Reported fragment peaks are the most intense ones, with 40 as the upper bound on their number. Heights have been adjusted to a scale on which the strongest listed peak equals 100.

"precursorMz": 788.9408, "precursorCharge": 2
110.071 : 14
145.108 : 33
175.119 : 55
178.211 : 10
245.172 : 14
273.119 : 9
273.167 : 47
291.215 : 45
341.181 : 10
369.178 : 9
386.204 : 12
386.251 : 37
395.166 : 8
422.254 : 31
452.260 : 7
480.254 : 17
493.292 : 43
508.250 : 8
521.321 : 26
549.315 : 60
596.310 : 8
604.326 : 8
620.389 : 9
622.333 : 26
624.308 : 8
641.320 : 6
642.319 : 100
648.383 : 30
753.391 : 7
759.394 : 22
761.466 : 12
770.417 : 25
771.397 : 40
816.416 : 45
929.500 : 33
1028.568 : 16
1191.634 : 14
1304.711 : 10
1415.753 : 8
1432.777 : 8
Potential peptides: {"(+144.10)-QLYVLGHEAMK(+144.10)": 0.99}
Mods: an iTRAQ 4-plex tag on the N-terminus and an iTRAQ 4-plex tag on K11
Monoisotopic mass: 1575.8687 Da
Neutral mass: 1575.867 Da
Peaks accounted for: H immonium at 110.07; tag ion at 145.11; a1 at 245.17; b1 at 273.17; y1 at 291.22; b2 at 386.25; int(GHEA) at 395.17; y2 at 422.25; y3 at 493.29; a3 at 521.32; b3 at 549.32; y4-H2O at 604.33; a4 at 620.39; y4 at 622.33; b4 at 648.38; y5 at 759.39; b5 at 761.47; y6 at 816.42; y7 at 929.50; y8 at 1028.57; y9 at 1191.63; y10 at 1304.71

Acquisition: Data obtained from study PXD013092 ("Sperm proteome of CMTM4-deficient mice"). Species: Mus musculus. Experimental condition: material: sperm; itraq mix: Cmtm4 knockout and wild type. Proteins were cut into peptides with trypsin. These spectra were measured on Q Exactive.